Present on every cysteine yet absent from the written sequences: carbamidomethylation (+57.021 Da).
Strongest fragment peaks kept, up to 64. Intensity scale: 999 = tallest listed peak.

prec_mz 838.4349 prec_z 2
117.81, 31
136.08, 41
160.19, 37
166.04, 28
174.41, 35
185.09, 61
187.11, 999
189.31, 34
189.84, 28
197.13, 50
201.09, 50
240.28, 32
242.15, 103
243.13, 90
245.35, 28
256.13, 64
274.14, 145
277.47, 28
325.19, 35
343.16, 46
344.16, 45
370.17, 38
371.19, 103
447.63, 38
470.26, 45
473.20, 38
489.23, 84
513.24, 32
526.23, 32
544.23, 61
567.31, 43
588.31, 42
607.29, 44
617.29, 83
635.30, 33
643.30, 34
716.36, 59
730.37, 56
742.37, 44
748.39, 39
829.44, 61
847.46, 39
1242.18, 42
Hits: {"GALEYTIVVAEAANSPA": "highly likely"}
Modifications: none; Calculated monoisotopic mass: 1674.8465 Da; Mass error: +5.2 ppm; Bonds covered: 7 of 16; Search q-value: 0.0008; Organism: Physcomitrium patens; Precursor neutral mass: 1674.855 Da; Order not fixed by the main ion series: G1-L3, Y5-T6, V9-N14, P16-A17
Peak assignments: 187.11 = y2; 274.14 = y3; 242.15 = b3; 371.19 = b4; 635.30 = b6; 748.39 = b7; 847.46 = b8; 256.13 = y3-H2O; 370.17 = y4-H2O; 617.29 = b6-H2O; 730.37 = b7-H2O; 185.09 = SP internal; 201.09 = AE internal; 243.13 = LE internal; 343.16 = AEAA internal; 344.16 = AANS internal; 136.08 = imm(Y)

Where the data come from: Organism: Physcomitrium patens. Experimental condition: material: protonema; treatment: high light; time: 1 h; mixed genotypes: wild type background (plastid roGFP2 sensor line) and gr1 knockout. The digesting enzyme was trypsin. MS instrument: Q Exactive | fragmentation: HCD.